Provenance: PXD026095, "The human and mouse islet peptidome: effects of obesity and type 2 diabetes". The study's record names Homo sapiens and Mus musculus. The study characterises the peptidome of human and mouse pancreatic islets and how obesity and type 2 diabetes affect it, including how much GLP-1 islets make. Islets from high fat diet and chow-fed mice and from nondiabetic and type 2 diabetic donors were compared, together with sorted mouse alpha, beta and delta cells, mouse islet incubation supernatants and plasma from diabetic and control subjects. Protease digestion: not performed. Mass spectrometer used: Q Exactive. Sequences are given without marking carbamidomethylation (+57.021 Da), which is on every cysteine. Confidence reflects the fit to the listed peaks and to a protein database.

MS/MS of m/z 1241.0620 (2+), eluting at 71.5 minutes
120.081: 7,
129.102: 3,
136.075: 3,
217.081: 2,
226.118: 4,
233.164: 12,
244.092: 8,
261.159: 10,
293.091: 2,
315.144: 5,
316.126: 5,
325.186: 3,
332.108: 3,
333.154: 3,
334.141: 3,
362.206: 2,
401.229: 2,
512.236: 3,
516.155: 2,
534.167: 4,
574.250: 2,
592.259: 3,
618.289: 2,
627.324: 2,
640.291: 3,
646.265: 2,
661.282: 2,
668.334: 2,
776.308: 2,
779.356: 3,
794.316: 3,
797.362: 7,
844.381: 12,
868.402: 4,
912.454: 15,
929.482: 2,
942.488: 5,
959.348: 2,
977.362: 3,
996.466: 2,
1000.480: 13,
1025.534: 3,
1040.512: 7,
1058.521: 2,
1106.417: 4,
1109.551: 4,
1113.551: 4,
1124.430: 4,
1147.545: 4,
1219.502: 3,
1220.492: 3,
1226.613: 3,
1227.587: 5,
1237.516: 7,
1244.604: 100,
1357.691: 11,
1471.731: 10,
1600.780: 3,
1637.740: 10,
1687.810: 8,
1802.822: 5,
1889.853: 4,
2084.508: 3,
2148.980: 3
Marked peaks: y2 (333.154), y5 (618.289), y7 (844.381), y8 (1000.480), y9 (1147.545), y10 (1244.604), y11 (1357.691), y12 (1471.731), y13 (1600.780), y14 (1687.810), y15 (1802.822), y16 (1889.853), b2 (261.159), b3 (362.206), b5 (592.259), b7 (794.316), b10 (1124.430), b11 (1237.516), b14 (1637.740), b19 (2148.980), y2-H2O (315.144), y2-NH3 (316.126), y10-NH3 (1227.587), b5-H2O (574.250), b6-H2O (661.282), b7-H2O (776.308), b10-H2O (1106.417), b11-H2O (1219.502), b11-NH3 (1220.492), a2 (233.164), int TD (217.081), int EN (244.092), int NLP (325.186), int TDD (332.108), int PFR (401.229), int PEGLD (512.236), int PFRPE (627.324), int PEGLDQ (640.291), imm(F) (120.081)
Plausible peptides:
1. LFTDDSDSENLPFRPEGLDQW | confident
Modified residues: none | Elemental formula: C110H157N27O39 | Monoisotopic mass: 2480.1132 Da | Share of listed intensity explained: 76% | Bonds covered: 14 of 20 | Species: Mus musculus